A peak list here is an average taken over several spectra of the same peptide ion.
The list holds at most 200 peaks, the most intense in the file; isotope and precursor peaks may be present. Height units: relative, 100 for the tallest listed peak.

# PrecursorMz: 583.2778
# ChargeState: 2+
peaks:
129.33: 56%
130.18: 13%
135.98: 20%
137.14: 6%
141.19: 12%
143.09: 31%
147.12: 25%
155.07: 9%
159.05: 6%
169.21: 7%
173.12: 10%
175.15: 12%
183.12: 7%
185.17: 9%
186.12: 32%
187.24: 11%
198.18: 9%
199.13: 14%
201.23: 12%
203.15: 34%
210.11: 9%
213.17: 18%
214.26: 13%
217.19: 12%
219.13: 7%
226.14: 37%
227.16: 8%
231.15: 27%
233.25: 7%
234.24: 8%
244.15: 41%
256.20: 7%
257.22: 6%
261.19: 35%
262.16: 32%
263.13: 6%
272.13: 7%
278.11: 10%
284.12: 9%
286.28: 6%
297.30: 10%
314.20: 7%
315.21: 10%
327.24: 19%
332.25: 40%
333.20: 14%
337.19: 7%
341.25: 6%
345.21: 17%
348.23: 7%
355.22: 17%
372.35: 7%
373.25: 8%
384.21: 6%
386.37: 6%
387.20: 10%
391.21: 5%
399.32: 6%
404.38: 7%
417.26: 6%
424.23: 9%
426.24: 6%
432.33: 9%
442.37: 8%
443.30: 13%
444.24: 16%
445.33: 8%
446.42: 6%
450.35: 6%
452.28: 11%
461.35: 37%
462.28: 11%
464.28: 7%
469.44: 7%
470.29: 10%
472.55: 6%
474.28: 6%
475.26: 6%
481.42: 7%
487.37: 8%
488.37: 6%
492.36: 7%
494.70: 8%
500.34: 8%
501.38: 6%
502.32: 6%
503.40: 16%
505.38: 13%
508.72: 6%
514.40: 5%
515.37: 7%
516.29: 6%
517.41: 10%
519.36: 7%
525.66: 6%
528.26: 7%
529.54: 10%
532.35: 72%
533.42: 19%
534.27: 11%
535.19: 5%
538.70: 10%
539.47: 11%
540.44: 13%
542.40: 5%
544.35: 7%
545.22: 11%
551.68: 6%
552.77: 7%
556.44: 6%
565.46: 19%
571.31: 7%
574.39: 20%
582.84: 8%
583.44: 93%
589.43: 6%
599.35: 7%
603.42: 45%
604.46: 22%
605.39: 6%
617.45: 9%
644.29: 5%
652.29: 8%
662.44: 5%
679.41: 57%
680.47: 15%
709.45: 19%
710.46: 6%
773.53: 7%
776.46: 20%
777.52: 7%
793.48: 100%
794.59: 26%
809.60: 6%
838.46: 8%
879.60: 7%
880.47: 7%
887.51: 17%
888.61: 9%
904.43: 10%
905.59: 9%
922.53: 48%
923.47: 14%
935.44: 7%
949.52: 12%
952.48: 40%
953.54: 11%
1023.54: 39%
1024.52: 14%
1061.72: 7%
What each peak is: 143.09 is b2; 147.12 is y1; 226.14 is b3-H2O; 244.15 is b3; 261.19 is y2; 314.20 is y3-H2O; 315.21 is y3-NH3; 332.25 is y3; 345.21 is a4; 355.22 is b4-H2O; 373.25 is b4; 443.30 is y4-H2O; 444.24 is y4-NH3; 461.35 is y4; 462.28 is y4 isotope; 470.29 is b5-NH3; 487.37 is b5; 514.40 is y5-H2O; 532.35 is y5; 533.42 is y5 isotope; 574.39 is precursor-H2O++; 679.41 is y6; 680.47 is y6 isotope; 776.46 is y7-NH3; 777.52 is y7-NH3 isotope; 793.48 is y7; 794.59 is y7 isotope; 887.51 is b9-H2O; 888.61 is b9-H2O isotope; 904.43 is y8-H2O; 922.53 is y8; 923.47 is y8 isotope; 1023.54 is y9; 1024.52 is y9 isotope
Possible sequences:
* AATENFAEANK [very high]
Modifications: none
Elemental formula: C49H76N14O19
Intensity explained: 40%

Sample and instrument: Taxon: Zea mays. Acquired with HCD fragmentation. Fragment masses are of low resolution, good to about 0.5 m/z.